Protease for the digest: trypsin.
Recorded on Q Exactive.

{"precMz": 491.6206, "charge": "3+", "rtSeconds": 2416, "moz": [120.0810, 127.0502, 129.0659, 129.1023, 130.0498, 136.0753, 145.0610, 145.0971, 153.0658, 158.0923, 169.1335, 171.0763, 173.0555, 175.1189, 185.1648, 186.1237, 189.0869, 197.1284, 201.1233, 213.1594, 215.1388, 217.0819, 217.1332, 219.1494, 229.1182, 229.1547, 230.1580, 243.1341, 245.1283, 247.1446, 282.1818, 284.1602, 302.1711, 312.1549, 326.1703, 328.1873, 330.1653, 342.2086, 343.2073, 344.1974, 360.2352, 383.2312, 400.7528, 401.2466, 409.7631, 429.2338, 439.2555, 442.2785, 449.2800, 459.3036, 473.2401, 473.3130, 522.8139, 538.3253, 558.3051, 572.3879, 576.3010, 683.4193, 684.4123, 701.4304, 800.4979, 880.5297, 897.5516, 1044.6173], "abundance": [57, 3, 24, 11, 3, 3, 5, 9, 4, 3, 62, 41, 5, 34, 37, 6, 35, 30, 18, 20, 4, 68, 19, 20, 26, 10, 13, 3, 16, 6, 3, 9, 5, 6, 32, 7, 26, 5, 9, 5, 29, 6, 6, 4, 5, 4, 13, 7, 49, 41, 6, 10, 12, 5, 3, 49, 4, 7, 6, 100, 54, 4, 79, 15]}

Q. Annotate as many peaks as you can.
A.
- Imm-F, 120.0810
- y1-NH3, 158.0923
- internal-PV-CO, 169.1335
- y1, 175.1189
- internal-LV-CO, 185.1648
- internal-GK, 186.1237
- a2, 189.0869
- internal-PV, 197.1284
- internal-DL-CO, 201.1233
- internal-LV, 213.1594
- internal-EI-CO, 215.1388
- b2, 217.0819
- internal-FP-CO, 217.1332
- internal-VF-CO, 219.1494
- internal-DL, 229.1182
- y4^2+, 230.1580
- internal-EI, 243.1341
- internal-FP, 245.1283
- internal-VF, 247.1446
- a3, 302.1711
- b3-H2O, 312.1549
- internal-PVE, 326.1703
- internal-DLV, 328.1873
- b3, 330.1653
- y3-NH3, 343.2073
- internal-VFP, 344.1974
- y3, 360.2352
- y7^2+, 400.7528
- b4, 429.2338
- internal-PVEI, 439.2555
- y4-NH3, 442.2785
- y8^2+, 449.2800
- y4, 459.3036
- internal-FPVE, 473.2401
- y9^2+, 522.8139
- internal-PVEIV, 538.3253
- y5, 572.3879
- b5, 576.3010
- y6-H2O, 683.4193
- y6, 701.4304
- y7, 800.4979
- y8-NH3, 880.5297
- y8, 897.5516
- y9, 1044.6173

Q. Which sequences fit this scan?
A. TDLVFPVEIVGKR
Certainty: 99%
Not ruled out: none

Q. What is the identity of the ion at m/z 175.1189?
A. Ion: y1. m/z: 175.1189. Corresponds to the last residue (R), charge 1+.

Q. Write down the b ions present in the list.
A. b2, b3, b4 and b5.

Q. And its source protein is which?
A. 40S ribosomal protein S7 (AA0117_g4813, A0A177DCQ1, Alternaria alternata), residues 137 to 149.